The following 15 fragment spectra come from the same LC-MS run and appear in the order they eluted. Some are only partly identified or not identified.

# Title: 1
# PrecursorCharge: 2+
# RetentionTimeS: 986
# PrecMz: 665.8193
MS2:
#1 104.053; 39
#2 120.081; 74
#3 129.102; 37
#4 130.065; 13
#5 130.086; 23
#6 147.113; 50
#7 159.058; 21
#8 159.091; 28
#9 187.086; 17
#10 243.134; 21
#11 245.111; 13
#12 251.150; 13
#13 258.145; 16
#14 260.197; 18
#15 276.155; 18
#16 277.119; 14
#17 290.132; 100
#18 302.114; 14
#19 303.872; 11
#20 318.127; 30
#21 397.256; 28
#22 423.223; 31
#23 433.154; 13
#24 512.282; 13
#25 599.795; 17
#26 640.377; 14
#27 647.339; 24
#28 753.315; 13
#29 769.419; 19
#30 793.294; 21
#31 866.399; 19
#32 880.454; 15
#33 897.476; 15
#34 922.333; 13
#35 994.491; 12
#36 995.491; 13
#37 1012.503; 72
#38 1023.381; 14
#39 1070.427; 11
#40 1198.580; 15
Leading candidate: MWDQEKDHLK at M+1
Posterior probability: 99%
Alternative assignments: n/a
Cleavages seen: 9 of 9
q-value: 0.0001
Order not fixed by the main ion series: none
Assignments: {"147.113": "y1+", "260.197": "y2+", "397.256": "y3+", "512.282": "y4+", "640.377": "y5+", "769.419": "y6+", "897.476": "y7+", "1012.503": "y8+", "1198.580": "y9+", "599.795": "y9++", "318.127": "b2+", "433.154": "b3+", "1070.427": "b8+", "129.102": "y1-H2O+", "130.086": "y1-NH3+", "880.454": "y7-NH3+", "994.491": "y8-H2O+", "290.132": "a2+", "251.150": "internal-HL", "258.145": "internal-EK", "302.114": "internal-WD", "104.053": "imm. M", "159.091": "imm. W", "995.491": "y8-H2O+ iso1"}

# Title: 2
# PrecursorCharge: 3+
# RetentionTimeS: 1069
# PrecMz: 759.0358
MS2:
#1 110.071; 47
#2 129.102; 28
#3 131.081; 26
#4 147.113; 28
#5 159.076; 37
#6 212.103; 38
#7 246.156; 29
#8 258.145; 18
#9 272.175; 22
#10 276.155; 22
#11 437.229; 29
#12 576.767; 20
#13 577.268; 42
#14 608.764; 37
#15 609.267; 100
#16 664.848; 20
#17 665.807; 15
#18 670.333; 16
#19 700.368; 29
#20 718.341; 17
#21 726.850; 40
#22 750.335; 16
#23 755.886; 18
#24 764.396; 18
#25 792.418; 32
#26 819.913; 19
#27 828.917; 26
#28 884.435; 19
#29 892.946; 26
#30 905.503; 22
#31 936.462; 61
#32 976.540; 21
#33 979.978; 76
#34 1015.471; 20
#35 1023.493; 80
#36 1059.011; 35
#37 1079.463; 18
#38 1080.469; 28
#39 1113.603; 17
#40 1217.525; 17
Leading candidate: ASASSSQQ(deam)QASQHALSSEVSRK
Posterior probability: 85%
Alternative assignments: ASASSSQQQ(deam)ASQHALSSEVSRK 5%
The peaks do not settle the modification site.
Cleavages seen: 14 of 21
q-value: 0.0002
Order not fixed by the main ion series: A1-S2, S11-Q12, S16-R21
Assignments under the best match: {"147.113": "y1+", "792.418": "y7+", "905.503": "y8+", "976.540": "y9+", "1113.603": "y10+", "664.848": "y12++", "700.368": "y13++", "764.396": "y14++", "828.917": "y15++", "892.946": "y16++", "936.462": "y17++", "979.978": "y18++", "1023.493": "y19++", "1059.011": "y20++", "159.076": "b2+", "129.102": "y1-H2O+", "755.886": "y14-NH3++", "819.913": "y15-H2O++", "884.435": "y16-NH3++", "212.103": "b3-H2O+", "131.081": "a2+", "110.071": "imm. H"}

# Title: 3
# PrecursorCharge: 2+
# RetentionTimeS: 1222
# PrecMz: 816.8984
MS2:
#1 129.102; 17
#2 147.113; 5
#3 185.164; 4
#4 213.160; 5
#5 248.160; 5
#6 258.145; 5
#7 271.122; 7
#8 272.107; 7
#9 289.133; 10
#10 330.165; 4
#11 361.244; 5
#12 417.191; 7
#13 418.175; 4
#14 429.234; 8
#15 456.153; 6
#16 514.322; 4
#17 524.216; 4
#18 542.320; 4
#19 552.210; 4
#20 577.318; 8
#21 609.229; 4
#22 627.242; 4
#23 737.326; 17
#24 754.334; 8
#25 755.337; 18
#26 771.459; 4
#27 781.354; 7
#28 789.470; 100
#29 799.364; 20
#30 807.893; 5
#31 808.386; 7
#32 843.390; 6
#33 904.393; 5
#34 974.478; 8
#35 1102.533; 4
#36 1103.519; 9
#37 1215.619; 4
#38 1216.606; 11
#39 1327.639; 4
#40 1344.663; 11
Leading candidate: C(cam)KQLEEEQQALQ(deam)K
Posterior probability: 30%
Alternative assignments: C(cam)KQLEEEQ(deam)QALQK 30%; C(cam)KQLEEEQQ(deam)ALQK 25%
The peaks do not settle the modification site.
Assignments under the best match: {"147.113": "y1+", "974.478": "y8+", "1103.519": "y9+", "1216.606": "y10+", "1344.663": "y11+", "289.133": "b2+", "417.191": "b3+", "129.102": "y1-H2O+", "258.145": "y2-H2O+", "1327.639": "y11-NH3+", "271.122": "b2-H2O+", "272.107": "b2-NH3+", "807.893": "p-H2O++", "808.386": "p-NH3++"}

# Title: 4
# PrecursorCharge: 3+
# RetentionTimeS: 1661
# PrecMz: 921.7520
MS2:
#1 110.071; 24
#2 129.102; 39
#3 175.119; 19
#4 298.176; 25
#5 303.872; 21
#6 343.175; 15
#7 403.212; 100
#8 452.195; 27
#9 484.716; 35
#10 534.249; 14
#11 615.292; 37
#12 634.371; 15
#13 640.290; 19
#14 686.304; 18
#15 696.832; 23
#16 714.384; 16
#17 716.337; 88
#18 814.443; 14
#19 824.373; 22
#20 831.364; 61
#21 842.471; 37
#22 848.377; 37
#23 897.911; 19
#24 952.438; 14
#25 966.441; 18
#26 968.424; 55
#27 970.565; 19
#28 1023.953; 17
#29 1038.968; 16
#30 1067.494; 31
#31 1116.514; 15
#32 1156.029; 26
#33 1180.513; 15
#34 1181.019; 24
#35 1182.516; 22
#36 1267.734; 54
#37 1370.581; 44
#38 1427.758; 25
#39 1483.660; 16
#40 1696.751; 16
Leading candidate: KYC(cam)PHHVGHYLGMDVHDTPDMPR at M+1
Posterior probability: 99%
Alternative assignments: n/a
Cleavages seen: 13 of 22
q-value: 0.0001
Order not fixed by the main ion series: K1-C3, P4-H5, H6-H9, G12-M13, P19-D20, M21-P22
Assignments: {"175.119": "y1+", "403.212": "y3+", "615.292": "y5+", "716.337": "y6+", "831.364": "y7+", "968.424": "y8+", "484.716": "y8++", "1067.494": "y9+", "534.249": "y9++", "1182.516": "y10+", "1370.581": "y12+", "1483.660": "y13+", "1038.968": "y18++", "1156.029": "y20++", "452.195": "b3+", "686.304": "b5+", "1116.514": "b9+", "640.290": "b10++", "696.832": "b11++", "848.377": "b14++", "897.911": "b15++", "966.441": "b16++", "1023.953": "b17++", "1180.513": "b20++", "110.071": "imm. H", "1181.019": "b20++ iso1"}

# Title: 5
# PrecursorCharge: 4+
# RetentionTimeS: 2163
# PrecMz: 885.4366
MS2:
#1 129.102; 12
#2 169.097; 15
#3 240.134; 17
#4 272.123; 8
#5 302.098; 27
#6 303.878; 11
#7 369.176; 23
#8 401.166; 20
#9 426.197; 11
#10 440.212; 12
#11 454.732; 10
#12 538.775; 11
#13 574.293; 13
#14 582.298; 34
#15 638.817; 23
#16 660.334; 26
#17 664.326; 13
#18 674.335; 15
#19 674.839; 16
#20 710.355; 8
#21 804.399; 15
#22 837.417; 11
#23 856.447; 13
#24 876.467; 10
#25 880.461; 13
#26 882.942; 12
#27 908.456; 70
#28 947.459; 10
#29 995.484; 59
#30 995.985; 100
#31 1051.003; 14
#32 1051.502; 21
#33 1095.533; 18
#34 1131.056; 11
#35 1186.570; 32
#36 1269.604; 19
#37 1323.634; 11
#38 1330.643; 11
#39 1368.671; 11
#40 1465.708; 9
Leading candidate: not identified

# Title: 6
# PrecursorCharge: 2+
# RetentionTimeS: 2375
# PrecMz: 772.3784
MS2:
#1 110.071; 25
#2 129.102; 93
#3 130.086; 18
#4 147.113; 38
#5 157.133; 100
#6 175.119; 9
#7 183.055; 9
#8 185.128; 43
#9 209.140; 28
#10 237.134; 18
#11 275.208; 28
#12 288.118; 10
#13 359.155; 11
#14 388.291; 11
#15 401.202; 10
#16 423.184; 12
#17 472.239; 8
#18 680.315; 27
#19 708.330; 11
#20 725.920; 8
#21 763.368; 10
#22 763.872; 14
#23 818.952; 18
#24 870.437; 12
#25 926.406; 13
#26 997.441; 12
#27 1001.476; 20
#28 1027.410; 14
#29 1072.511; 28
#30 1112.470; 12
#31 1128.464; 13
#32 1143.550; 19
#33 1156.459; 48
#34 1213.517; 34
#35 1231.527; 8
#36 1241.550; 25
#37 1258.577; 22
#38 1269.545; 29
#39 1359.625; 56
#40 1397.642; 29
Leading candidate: no reliable match

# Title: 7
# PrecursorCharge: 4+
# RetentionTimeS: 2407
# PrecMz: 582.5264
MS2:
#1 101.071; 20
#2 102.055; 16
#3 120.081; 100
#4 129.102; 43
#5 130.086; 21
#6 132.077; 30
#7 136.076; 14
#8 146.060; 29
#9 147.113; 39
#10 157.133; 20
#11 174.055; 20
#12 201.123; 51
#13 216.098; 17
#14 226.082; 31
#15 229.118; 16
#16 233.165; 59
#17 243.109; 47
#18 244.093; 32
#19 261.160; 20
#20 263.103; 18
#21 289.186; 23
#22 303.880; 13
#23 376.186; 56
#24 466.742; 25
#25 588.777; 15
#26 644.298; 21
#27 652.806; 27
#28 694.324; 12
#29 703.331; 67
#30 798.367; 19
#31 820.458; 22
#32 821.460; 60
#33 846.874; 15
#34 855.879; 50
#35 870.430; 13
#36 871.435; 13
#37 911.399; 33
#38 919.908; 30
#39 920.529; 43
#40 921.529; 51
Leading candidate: IFDLQDW(kyn)TQEDERDKDAAK
Posterior probability: 90%
Alternative assignments: n/a
Cleavages seen: 11 of 18
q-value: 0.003
Order not fixed by the main ion series: I1-F2, E10-D11, E12-D16
Assignments: {"147.113": "y1+", "289.186": "y3+", "466.742": "y8++", "588.777": "y10++", "652.806": "y11++", "703.331": "y12++", "798.367": "y13++", "855.879": "y14++", "919.908": "y15++", "261.160": "b2+", "376.186": "b3+", "129.102": "y1-H2O+", "130.086": "y1-NH3+", "201.123": "y2-NH3+", "644.298": "y11-NH3++", "694.324": "y12-H2O++", "846.874": "y14-H2O++", "911.399": "y15-NH3++", "233.165": "a2+", "216.098": "internal-QD-CO", "229.118": "internal-DL", "244.093": "internal-QD", "263.103": "internal-FD", "101.071": "imm. Q", "102.055": "imm. E", "120.081": "imm. F"}

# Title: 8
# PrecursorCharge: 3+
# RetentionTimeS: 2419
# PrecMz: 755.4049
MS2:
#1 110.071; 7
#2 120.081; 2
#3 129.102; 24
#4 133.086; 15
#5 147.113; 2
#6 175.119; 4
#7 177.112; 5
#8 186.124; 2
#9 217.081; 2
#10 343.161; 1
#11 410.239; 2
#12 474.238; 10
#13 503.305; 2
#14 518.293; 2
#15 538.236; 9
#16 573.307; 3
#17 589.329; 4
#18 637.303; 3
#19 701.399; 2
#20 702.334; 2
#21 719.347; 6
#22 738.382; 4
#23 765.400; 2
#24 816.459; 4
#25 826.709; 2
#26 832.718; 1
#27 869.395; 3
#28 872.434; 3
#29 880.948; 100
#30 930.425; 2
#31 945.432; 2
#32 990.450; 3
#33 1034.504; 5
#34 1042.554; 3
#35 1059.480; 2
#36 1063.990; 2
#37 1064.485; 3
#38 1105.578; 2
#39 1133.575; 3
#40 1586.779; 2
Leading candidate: SGFGEISSPVIREAEVTRTAR at M+2
Posterior probability: 30%
Alternative assignments: n/a
Assignments: {"175.119": "y1+", "503.305": "y4+", "120.081": "imm. F"}

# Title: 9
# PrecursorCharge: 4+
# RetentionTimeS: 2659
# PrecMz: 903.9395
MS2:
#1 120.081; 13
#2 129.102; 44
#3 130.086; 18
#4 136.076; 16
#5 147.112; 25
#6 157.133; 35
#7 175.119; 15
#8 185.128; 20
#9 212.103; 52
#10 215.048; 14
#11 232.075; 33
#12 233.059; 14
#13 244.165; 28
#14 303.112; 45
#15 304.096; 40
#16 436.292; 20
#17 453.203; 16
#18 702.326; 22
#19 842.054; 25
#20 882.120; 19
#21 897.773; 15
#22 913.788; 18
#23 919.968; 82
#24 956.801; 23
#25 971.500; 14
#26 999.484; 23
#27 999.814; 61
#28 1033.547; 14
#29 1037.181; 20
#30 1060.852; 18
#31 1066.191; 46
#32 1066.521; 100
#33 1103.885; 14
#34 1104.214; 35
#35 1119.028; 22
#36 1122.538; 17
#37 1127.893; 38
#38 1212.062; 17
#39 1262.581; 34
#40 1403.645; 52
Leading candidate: AC(cam)ALSIEESC(cam)R(cit)PGDKVPPIKPNAGEESVMNLDK
Posterior probability: 20%
Alternative assignments: AC(cam)ALSIEESC(cam)RPGDKVPPIKPNAGEESVMNLDK at M+1 10%
The extra dalton could be deamidation or an isotope peak.
Assignments under the best match: {"147.112": "y1+", "1403.645": "y13+", "702.326": "y13++", "919.968": "y17++", "1033.547": "y19++", "913.788": "y25+++", "956.801": "y26+++", "999.814": "y27+++", "1066.521": "y29+++", "1104.214": "y30+++", "1127.893": "y31+++", "232.075": "b2+", "303.112": "b3+", "129.102": "y1-H2O+", "130.086": "y1-NH3+", "157.133": "internal-AL-CO", "185.128": "internal-AL", "212.103": "internal-PN", "436.292": "internal-PPIK"}

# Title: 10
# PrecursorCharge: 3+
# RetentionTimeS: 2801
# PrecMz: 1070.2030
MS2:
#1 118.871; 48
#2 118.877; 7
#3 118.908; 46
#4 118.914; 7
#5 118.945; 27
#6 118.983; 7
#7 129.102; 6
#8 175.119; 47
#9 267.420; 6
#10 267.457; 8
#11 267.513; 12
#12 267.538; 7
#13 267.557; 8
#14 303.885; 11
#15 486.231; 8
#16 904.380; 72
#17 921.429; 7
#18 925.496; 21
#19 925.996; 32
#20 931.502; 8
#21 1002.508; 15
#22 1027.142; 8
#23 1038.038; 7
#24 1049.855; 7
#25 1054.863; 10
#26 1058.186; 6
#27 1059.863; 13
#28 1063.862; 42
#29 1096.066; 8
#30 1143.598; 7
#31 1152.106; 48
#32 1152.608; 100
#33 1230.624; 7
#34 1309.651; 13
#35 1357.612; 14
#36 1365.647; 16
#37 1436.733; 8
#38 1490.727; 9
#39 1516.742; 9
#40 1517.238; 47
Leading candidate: AREEAMTDLPAGDRLTGIPSHILNSSPSDR at M+2
Posterior probability: 60%
Alternative assignments: n/a
Assignments: {"175.119": "y1+", "1309.651": "y12+", "925.496": "y17++", "1152.106": "y22++", "486.231": "b4+", "904.380": "b8+", "1357.612": "b13+", "1516.742": "b29++", "1002.508": "y19-H2O++", "1038.038": "y20-H2O++", "1143.598": "y22-NH3++", "1063.862": "p-NH3+++", "925.996": "y17++ iso1", "1152.608": "y22++ iso1", "1517.238": "b29++ iso1"}

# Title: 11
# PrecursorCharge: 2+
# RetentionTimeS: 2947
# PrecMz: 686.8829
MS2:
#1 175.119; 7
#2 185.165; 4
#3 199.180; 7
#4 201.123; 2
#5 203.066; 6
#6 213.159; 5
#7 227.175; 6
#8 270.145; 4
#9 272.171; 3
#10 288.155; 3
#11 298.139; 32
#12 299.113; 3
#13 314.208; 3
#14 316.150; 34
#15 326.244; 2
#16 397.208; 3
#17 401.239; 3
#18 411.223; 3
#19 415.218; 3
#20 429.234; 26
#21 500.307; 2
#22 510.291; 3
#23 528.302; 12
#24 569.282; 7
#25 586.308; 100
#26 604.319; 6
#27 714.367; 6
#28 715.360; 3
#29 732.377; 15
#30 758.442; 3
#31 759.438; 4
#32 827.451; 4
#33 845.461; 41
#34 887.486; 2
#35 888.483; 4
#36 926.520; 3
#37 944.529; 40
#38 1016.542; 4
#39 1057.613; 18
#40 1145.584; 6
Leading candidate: DSLLVIQW(ox)NIR
Posterior probability: 70%
Alternative assignments: n/a
Assignments: {"175.119": "y1+", "604.319": "y4+", "732.377": "y5+", "845.461": "y6+", "944.529": "y7+", "1057.613": "y8+", "203.066": "b2+", "316.150": "b3+", "429.234": "b4+", "528.302": "b5+", "586.308": "y4-H2O+", "298.139": "b3-H2O+", "411.223": "b4-H2O+", "510.291": "b5-H2O+", "288.155": "a3+", "401.239": "a4+", "500.307": "a5+", "185.165": "internal-LV-CO", "199.180": "internal-LL-CO", "201.123": "internal-SL", "213.159": "internal-LV", "227.175": "internal-LL", "314.208": "internal-SLL", "326.244": "internal-LLV"}

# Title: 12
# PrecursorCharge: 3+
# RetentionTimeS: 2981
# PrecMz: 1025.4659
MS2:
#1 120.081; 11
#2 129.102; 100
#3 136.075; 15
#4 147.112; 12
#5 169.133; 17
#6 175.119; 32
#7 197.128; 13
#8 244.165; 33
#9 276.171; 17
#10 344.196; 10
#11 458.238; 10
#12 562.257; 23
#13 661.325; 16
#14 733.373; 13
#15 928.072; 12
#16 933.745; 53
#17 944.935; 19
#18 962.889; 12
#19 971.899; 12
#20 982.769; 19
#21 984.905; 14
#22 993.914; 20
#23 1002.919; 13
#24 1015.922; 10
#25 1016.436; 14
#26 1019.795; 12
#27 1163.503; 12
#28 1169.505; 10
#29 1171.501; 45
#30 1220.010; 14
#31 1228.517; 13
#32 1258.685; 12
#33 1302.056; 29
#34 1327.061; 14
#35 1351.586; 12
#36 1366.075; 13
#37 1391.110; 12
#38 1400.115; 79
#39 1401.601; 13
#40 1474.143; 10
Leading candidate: KFPVFNPATEEELC(cam)QVEEGDKEDVDK + a sodium ion in place of a proton (+21.982 Da) (site open)
Posterior probability: 40%
Alternative assignments: n/a
Assignments: {"147.112": "y1+", "733.373": "y6+", "1163.503": "y10+", "1228.517": "y21++", "1302.056": "y22++", "1351.586": "y23++", "1400.115": "y24++", "933.745": "y24+++", "982.769": "y25+++", "276.171": "b2+", "1171.501": "b20++", "129.102": "y1-H2O+", "1220.010": "y21-NH3++", "1391.110": "y24-H2O++", "1019.795": "p-NH3+++", "344.196": "internal-FPV", "458.238": "internal-PVFN", "120.081": "imm. F"}

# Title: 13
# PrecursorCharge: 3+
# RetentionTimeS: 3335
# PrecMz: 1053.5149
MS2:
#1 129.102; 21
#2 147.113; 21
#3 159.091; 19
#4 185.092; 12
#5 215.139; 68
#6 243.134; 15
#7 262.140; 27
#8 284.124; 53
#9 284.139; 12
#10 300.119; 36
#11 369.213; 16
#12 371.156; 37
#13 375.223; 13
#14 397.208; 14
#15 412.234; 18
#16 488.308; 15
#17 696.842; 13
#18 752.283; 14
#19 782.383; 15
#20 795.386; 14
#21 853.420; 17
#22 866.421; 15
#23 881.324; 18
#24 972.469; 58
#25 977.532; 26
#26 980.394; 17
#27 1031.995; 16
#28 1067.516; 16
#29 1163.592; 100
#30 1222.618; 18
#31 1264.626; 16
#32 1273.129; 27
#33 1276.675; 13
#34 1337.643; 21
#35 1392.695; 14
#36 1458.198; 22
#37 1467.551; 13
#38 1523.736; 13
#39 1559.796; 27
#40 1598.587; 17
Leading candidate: EIPSDAPWKAPLAEEWDNMTMKELLDK at M+1
Posterior probability: 90%
Alternative assignments: n/a
Cleavages seen: 12 of 26
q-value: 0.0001
Order not fixed by the main ion series: E1-I2, P3-A6, P7-K9, P11-E15, N18-M19, T20-E23
Assignments: {"147.113": "y1+", "262.140": "y2+", "375.223": "y3+", "488.308": "y4+", "977.532": "y8+", "1222.618": "y10+", "1337.643": "y11+", "1523.736": "y12+", "1031.995": "y17++", "1067.516": "y18++", "1273.129": "y21++", "1458.198": "y25++", "972.469": "y25+++", "243.134": "b2+", "129.102": "y1-H2O+", "215.139": "a2+", "284.124": "internal-DAP", "300.119": "internal-PSD", "371.156": "internal-PSDA", "412.234": "internal-PWK", "159.091": "imm. W"}

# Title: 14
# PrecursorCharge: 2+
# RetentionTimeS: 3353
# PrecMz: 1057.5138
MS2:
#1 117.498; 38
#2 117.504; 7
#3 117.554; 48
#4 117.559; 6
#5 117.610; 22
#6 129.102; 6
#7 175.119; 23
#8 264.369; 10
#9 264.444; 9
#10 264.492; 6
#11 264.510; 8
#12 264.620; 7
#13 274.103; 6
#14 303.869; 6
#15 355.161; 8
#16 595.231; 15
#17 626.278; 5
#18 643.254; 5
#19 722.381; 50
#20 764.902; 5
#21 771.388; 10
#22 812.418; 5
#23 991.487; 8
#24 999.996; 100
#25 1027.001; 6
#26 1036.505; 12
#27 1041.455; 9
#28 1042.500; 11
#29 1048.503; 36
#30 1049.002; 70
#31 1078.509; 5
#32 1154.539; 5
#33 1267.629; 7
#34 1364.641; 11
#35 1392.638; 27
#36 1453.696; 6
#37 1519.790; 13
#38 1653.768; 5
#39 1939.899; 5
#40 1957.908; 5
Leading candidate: DASVAEAWLLGQEPYLSSR, carrying a sodium ion in place of a proton (+21.982 Da) at an undetermined site
Posterior probability: 40%
Alternative assignments: n/a
Assignments: {"175.119": "y1+", "722.381": "y6+", "1036.505": "y9+", "1519.790": "y13+", "999.996": "y18++", "274.103": "b3+", "595.231": "b6+", "1078.509": "b10+", "1392.638": "b13+", "1939.899": "b18+", "991.487": "y18-NH3++", "355.161": "b4-H2O+", "1364.641": "a13+", "1048.503": "p-H2O++", "1049.002": "p-NH3++"}

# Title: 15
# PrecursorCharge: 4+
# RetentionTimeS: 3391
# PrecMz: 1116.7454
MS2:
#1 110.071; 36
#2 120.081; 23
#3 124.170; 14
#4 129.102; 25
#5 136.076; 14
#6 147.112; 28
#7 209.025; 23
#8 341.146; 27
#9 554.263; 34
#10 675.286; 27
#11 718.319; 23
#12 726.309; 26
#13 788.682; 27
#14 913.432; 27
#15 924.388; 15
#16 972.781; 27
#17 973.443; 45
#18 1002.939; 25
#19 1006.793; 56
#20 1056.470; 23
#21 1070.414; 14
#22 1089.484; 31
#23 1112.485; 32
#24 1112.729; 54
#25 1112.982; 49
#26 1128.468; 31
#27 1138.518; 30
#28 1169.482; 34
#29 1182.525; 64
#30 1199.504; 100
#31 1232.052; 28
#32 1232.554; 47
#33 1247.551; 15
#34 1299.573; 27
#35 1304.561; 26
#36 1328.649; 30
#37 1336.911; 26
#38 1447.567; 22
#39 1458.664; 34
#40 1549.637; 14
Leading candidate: NQN(deam)VHMESEVYDTPENIVHGSGSQLFDHVAEC(cam)LGDFMEK
Posterior probability: 35%
Alternative assignments: NQ(deam)NVHMESEVYDTPENIVHGSGSQLFDHVAEC(cam)LGDFMEK 25%; N(deam)QNVHMESEVYDTPENIVHGSGSQLFDHVAEC(cam)LGDFMEK 25%
The peaks do not settle the modification site.
Assignments under the best match: {"147.112": "y1+", "554.263": "y4+", "726.309": "y6+", "1128.468": "y9+", "1199.504": "y10+", "718.319": "y12++", "1182.525": "y21++", "788.682": "y21+++", "1232.052": "y22++", "1458.664": "y26++", "972.781": "y26+++", "1070.414": "b9+", "1169.482": "b10+", "1447.567": "b12+", "129.102": "y1-H2O+", "1112.485": "p-NH3++++", "341.146": "internal-PEN", "110.071": "imm. H", "120.081": "imm. F", "136.076": "imm. Y", "1112.729": "p-NH3++++ iso1", "1112.982": "p-NH3++++ iso2", "1232.554": "y22++ iso1"}

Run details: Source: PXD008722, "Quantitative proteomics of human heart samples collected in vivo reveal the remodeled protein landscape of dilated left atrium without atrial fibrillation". Biological source: Homo sapiens. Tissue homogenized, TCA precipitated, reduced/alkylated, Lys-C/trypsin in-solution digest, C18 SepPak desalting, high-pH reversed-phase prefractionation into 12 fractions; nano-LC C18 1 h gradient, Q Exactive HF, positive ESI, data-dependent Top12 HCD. The sample: material: right atrium biopsy; clinical group: mitral valve regurgitation; fraction: 10. Protease used: trypsin. Fragmentation: HCD.